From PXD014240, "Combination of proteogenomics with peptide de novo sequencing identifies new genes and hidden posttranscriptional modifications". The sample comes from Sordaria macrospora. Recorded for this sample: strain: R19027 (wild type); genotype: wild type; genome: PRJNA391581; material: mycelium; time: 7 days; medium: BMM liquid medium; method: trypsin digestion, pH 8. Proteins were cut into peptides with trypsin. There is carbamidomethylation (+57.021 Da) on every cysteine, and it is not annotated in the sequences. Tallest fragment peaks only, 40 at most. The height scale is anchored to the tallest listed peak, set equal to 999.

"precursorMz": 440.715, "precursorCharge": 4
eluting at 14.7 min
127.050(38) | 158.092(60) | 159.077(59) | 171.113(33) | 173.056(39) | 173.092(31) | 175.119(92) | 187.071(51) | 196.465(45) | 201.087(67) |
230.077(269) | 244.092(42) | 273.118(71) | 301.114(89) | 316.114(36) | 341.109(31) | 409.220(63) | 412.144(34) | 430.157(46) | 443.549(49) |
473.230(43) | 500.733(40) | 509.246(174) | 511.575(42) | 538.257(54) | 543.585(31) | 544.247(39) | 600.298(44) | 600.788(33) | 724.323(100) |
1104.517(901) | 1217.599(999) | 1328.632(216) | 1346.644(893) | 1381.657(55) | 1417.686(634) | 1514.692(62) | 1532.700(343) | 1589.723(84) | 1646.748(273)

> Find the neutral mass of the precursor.
Using (m/z − 1.00728) × 4, the mass is 1758.831 Da.

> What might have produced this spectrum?
1. IGGDAELSHRGEEYAR (confidence 0.99)

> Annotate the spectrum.
158.092 -> y1-NH3, 159.077 -> internal DA-CO, 171.113 -> b2, 173.056 -> internal GD, 173.092 -> internal AE-CO, 175.119 -> y1, 187.071 -> internal DA, 201.087 -> internal AE, 230.077 -> internal GGD, 244.092 -> internal GDA, 301.114 -> internal GGDA, 316.114 -> internal DAE, 409.220 -> y3, 473.230 -> y12+++, 500.733 -> y8-NH3++, 509.246 -> y8++, 511.575 -> y13+++, 538.257 -> y4, 544.247 -> y9-NH3++, 600.298 -> y10-H2O++, 600.788 -> y10-NH3++, 724.323 -> y6, 1104.517 -> y9, 1217.599 -> y10, 1328.632 -> y11-H2O, 1346.644 -> y11, 1417.686 -> y12, 1514.692 -> b14, 1532.700 -> y13, 1589.723 -> y14, 1646.748 -> y15

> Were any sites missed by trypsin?
1, after R10.

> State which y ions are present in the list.
y1, y3, y4, y6, y8, y9, y10, y11, y12, y13, y14 and y15.